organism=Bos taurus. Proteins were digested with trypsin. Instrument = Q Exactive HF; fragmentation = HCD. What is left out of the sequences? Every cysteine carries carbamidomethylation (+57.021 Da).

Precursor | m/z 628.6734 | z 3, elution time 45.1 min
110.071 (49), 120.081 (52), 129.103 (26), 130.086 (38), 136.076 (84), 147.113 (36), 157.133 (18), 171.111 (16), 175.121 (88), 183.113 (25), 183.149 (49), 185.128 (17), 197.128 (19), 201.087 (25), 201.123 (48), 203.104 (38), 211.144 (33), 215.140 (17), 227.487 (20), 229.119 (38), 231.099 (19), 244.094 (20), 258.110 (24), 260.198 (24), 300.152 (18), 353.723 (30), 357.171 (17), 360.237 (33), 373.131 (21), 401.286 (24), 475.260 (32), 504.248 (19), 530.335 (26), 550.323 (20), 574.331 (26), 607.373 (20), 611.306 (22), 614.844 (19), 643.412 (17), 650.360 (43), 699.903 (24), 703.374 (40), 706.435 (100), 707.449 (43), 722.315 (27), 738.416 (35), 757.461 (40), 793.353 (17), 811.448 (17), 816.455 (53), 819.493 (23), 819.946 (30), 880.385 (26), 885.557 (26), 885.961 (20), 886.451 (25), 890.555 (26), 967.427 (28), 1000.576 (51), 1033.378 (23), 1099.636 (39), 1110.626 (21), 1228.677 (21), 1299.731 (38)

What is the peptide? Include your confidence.
LDQEVAEVDKNIELLR
Certainty: 99%
Other possibilities: none

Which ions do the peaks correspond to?
175.121 is y1 | 401.286 is y3 | 530.335 is y4 | 643.412 is y5 | 757.461 is y6 | 885.557 is y7 | 1000.576 is y8 | 1099.636 is y9 | 550.323 is y9 2+ | 1228.677 is y10 | 614.844 is y10 2+ | 1299.731 is y11 | 650.360 is y11 2+ | 699.903 is y12 2+ | 885.961 is y15 2+ | 229.119 is b2 | 357.171 is b3 | 819.946 is y14-NH3 2+ | 201.123 is a2 | 300.152 is int EVA

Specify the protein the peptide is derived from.
Tumor susceptibility 101 (TSG101, A0AAA9SNC1), residues 278 to 293.

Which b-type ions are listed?
b2 and b3.